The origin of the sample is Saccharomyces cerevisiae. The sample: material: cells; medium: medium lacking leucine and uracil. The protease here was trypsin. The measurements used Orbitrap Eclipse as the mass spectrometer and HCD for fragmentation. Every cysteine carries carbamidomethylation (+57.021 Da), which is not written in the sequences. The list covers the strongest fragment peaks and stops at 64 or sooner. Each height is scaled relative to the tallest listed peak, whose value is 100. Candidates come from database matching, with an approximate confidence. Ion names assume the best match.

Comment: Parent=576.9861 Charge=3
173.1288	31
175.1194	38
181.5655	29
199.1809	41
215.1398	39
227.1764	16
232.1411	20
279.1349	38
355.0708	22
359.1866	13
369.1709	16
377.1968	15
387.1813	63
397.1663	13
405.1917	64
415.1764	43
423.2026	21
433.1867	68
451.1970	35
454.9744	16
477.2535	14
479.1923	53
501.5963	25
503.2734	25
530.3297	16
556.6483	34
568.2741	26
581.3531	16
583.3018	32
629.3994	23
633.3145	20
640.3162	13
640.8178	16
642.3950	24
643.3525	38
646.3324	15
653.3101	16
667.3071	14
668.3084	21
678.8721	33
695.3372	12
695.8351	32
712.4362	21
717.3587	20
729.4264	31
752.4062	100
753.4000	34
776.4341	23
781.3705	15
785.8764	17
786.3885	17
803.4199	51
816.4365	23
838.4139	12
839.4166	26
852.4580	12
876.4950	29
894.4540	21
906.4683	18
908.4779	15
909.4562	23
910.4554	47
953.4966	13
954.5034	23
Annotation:
* 199.1809 = a2
* 175.1194 = y1
* 583.3018 = y10++
* 501.5963 = y13+++
* 232.1411 = y2
* 227.1764 = b2
* 581.3531 = y5
Plausible peptides:
  LLHSLPEETQHIVGR: fairly confident, 90%
Formula: C76H125N23O23; Monoisotopic mass: 1727.9319 Da; Intensity explained: 11%; Bonds covered: 5 of 14; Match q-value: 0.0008; Organism: Saccharomyces cerevisiae